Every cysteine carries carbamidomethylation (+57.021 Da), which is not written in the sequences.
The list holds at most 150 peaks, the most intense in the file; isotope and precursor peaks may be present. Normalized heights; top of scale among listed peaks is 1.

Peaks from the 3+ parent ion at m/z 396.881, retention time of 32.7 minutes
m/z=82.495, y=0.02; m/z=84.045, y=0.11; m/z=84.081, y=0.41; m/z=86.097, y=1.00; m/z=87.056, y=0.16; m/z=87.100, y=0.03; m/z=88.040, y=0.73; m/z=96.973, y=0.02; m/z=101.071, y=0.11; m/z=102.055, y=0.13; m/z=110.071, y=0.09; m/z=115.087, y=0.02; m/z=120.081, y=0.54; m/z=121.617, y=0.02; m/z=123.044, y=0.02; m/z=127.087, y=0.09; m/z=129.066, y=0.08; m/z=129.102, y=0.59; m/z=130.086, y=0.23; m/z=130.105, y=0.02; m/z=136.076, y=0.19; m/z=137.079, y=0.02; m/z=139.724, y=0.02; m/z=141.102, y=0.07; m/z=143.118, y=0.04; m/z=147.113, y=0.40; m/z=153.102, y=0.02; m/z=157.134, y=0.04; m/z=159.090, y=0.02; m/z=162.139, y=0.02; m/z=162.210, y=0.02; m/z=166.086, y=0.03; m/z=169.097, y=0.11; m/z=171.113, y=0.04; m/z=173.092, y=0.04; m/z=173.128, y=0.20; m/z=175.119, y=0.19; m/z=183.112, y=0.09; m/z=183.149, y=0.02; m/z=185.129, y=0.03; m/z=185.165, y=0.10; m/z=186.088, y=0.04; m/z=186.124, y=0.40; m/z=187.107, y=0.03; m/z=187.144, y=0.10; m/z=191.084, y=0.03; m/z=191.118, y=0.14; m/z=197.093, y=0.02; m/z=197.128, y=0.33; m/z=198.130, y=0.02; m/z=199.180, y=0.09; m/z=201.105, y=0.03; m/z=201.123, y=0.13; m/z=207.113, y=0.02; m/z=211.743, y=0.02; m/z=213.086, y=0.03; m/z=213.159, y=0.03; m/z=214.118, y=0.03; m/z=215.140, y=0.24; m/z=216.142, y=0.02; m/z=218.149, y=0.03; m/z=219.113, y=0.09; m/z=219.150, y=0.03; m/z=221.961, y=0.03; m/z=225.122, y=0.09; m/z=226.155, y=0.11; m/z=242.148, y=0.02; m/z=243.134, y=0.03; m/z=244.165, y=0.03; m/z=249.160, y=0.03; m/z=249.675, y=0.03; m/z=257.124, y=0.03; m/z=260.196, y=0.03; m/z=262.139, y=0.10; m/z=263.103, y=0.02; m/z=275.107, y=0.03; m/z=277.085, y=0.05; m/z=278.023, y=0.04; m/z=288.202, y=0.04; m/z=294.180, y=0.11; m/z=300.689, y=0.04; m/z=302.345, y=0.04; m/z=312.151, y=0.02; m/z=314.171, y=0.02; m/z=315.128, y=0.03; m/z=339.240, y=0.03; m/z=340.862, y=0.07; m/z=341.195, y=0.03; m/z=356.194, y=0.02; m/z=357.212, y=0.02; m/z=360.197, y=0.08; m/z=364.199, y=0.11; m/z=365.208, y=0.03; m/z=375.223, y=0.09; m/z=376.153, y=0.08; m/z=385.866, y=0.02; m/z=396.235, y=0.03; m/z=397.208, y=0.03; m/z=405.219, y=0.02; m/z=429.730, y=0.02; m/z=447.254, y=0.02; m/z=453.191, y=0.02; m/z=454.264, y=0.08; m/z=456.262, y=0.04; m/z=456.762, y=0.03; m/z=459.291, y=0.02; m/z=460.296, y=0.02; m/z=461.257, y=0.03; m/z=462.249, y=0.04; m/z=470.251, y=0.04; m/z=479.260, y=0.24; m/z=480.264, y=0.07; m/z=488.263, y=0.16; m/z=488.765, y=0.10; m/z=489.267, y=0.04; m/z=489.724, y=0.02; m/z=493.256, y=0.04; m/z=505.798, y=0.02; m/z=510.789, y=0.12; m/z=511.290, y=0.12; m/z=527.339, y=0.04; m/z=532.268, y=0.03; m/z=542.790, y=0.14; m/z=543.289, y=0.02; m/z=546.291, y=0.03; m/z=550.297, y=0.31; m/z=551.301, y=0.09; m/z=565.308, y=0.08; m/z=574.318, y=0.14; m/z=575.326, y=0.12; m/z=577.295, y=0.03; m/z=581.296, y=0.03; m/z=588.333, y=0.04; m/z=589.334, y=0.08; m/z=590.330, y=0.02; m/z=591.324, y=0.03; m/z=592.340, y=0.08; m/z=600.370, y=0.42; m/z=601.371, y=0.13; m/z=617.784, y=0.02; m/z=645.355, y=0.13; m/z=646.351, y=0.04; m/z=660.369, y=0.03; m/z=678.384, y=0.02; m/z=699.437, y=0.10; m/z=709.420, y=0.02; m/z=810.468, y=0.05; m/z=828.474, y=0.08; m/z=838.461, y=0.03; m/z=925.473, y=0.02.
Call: NVM(+15.99)EVPKLDK - 99%
Modifications: oxidation on M3
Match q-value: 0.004
Observed mass: 1187.621 Da
Peak identities: immonium E-H2O 84.045; immonium K-NH3 84.081; immonium L/I 86.097; a1 87.056; immonium L/I 13C 87.100; immonium D 88.040; immonium E 102.055; y1-H2O 129.102; y1-NH3 130.086; y1-H2O 13C 130.105; y1 147.113; a2 186.124; b2-NH3 197.093; b2 214.118; y2 262.139; y5++ 300.689; int(PKL) 339.240; y3-H2O 357.212; y3 375.223; int(VM(+15.99)E) 376.153; int(EVPK) 454.264; y8-CH4SO++ 456.262; y8-CH4SO++ 13C 456.762; y8-H2O++ 479.260; y8++ 488.263; y8++ 13C 488.765; y8++ 13C2 489.267; y5 600.370; y5 13C 601.371; y6 699.437; y7-H2O 810.468; y7 828.474

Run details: enzyme=trypsin.